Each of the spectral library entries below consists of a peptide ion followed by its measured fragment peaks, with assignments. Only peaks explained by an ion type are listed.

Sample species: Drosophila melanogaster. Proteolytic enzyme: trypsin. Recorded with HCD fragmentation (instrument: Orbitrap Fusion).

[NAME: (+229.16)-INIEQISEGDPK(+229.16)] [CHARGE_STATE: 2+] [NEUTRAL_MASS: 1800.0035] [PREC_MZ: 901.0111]
Mz=473.329, intensity=100, assignment=y(2)
Mz=230.170, intensity=31, assignment=tag ion
Mz=457.298, intensity=19, assignment=b(2)
Mz=827.485, intensity=18, assignment=b(5)
Mz=699.426, intensity=16, assignment=b(4)
Mz=1328.692, intensity=12, assignment=b(10)
Mz=343.255, intensity=11, assignment=b(1)
Mz=315.260, intensity=9, assignment=a(1)
Mz=542.388, intensity=9, assignment=a(3)
Mz=570.382, intensity=8, assignment=b(3)
Mz=940.569, intensity=7, assignment=b(6)
Mz=376.276, intensity=7, assignment=y(1)
Mz=861.454, intensity=5, assignment=y(6)
Mz=799.490, intensity=4, assignment=a(5)
Mz=671.431, intensity=3, assignment=a(4)
Mz=645.379, intensity=3, assignment=y(4)
Mz=1027.601, intensity=3, assignment=b(7)
Mz=1156.644, intensity=2, assignment=b(8)
Mz=429.303, intensity=2, assignment=a(2)
Mz=912.574, intensity=2, assignment=a(6)
Mz=974.538, intensity=2, assignment=y(7)
Mz=1311.669, intensity=2, assignment=b(10)-NH3
Mz=228.135, intensity=2, assignment=internal NI
Mz=485.236, intensity=1, assignment=internal NIEQ
Mz=774.422, intensity=1, assignment=y(5)
Mz=1231.635, intensity=1, assignment=y(9)
Mz=200.140, intensity=1, assignment=internal NI-CO
Mz=1102.597, intensity=1, assignment=y(8)
Mz=588.356, intensity=1, assignment=y(3)
Mz=892.502, intensity=1, assignment=precursor-NH3++
P(correct): 99%

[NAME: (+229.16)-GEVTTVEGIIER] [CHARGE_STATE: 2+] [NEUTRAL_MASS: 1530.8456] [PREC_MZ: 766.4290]
Mz=1002.529, intensity=100, assignment=b(8)
Mz=175.119, intensity=82, assignment=y(1)
Mz=587.350, intensity=77, assignment=y(5)
Mz=416.233, intensity=66, assignment=b(2)
Mz=230.170, intensity=63, assignment=tag ion
Mz=717.397, intensity=59, assignment=b(5)
Mz=1116.622, intensity=42, assignment=y(10)
Mz=945.508, intensity=40, assignment=b(7)
Mz=816.465, intensity=40, assignment=b(6)
Mz=1115.613, intensity=35, assignment=b(9)
Mz=1017.556, intensity=35, assignment=y(9)
Mz=515.302, intensity=34, assignment=b(3)
Mz=616.349, intensity=29, assignment=b(4)
Mz=388.239, intensity=27, assignment=a(2)
Mz=699.387, intensity=23, assignment=b(5)-H2O
Mz=916.509, intensity=18, assignment=y(8)
Mz=757.424, intensity=18, assignment=precursor-H2O++
Mz=487.307, intensity=18, assignment=a(3)
Mz=287.191, intensity=17, assignment=b(1)
Mz=287.134, intensity=15, assignment=y(2)-NH3
Mz=716.393, intensity=14, assignment=y(6)
Mz=815.461, intensity=14, assignment=y(7)
Mz=400.218, intensity=14, assignment=y(3)-NH3
Mz=1087.618, intensity=12, assignment=a(9)
Mz=798.456, intensity=11, assignment=b(6)-H2O
Mz=1245.667, intensity=10, assignment=y(11)
Mz=788.471, intensity=10, assignment=a(6)
Mz=243.133, intensity=10, assignment=internal IE
Mz=304.161, intensity=9, assignment=y(2)
Mz=158.092, intensity=9, assignment=y(1)-NH3
P(correct): 99%